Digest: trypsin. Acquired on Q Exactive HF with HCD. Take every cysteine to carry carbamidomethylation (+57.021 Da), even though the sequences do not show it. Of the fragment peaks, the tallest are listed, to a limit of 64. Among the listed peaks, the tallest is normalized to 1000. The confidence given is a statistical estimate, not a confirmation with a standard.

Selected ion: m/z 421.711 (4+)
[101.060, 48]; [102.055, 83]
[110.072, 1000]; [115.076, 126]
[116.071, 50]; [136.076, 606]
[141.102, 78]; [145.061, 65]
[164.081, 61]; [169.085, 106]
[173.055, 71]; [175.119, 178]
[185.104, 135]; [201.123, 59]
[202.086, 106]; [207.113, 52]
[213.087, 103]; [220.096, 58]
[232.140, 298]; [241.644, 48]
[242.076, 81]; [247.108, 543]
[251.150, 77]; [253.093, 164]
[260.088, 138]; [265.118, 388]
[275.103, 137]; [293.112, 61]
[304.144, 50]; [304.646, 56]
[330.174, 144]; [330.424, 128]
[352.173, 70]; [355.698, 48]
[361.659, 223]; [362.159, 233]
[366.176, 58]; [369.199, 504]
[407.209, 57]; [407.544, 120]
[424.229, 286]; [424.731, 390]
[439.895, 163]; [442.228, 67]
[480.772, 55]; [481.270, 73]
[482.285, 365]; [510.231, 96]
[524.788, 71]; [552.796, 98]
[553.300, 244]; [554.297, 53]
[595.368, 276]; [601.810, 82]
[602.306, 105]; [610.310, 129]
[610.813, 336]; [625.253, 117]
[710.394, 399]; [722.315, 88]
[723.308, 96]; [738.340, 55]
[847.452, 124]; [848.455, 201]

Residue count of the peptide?
The peptide has 15 residues.

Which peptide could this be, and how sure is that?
{"EFATMGSLHDILHGR": "99%"}

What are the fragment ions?
ion	m/z
y1	175.12
y2	232.14
y3	369.20
y3(2+)	185.10
y4	482.29
y4(2+)	241.64
y5	595.37
y6	710.39
y6(2+)	355.70
y7	847.45
y7(2+)	424.23
y8(2+)	480.77
y10(2+)	552.80
y3-NH3	352.17
a1	102.06
int(LHD)	366.18
Imm-H	110.07

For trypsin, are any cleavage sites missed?
No missed cleavages.

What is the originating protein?
PTI1-like tyrosine-protein kinase 1 (PTI11, Q8H1G6), residues 143 to 157 (shared; other genes: 12).